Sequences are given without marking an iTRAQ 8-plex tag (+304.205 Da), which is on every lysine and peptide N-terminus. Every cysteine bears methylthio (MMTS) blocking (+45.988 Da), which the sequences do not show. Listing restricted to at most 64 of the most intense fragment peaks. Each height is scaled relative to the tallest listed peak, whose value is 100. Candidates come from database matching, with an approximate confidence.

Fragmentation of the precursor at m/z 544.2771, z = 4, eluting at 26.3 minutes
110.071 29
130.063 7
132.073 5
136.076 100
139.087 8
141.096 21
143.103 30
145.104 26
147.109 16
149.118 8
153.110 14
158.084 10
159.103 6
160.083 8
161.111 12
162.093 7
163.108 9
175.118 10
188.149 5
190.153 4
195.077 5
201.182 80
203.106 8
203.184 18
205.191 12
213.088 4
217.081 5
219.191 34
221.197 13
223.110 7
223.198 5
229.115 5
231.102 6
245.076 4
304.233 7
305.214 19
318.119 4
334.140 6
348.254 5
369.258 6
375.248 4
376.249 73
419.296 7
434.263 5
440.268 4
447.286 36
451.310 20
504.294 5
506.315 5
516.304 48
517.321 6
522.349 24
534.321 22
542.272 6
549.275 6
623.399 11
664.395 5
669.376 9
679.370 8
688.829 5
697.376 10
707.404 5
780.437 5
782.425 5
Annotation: 110.071 H immonium; 136.076 Y immonium; 217.081 int. ED-CO; 245.076 int. ED; 305.214 tag ion; 348.254 a1; 376.249 b1; 419.296 a2; 447.286 b2; 451.310 y1; 506.315 a3; 516.304 b3-H2O; 522.349 y2; 534.321 b3; 623.399 y3; 679.370 b4-H2O; 688.829 y9^2; 697.376 b4
Candidate peptides:
- AASYTEEDENHTAK: 99%
Modifications: only the fixed ones
Elemental formula: C78[13C]14H144N24[15N]2O34
Calculated monoisotopic mass: 2173.0749 Da
Mass error: +2.0 ppm
Matched intensity: 47%
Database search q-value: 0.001
Observed mass: 2173.079 Da
Residues whose order the peaks leave open: E6-H11

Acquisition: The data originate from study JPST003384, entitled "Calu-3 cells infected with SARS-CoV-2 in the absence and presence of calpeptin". The biological source of the sample is Homo sapiens. Experimental condition: strain: Calu-3; material: cells. Proteins were proteolysed with trypsin. Which instrument? TripleTOF 5600.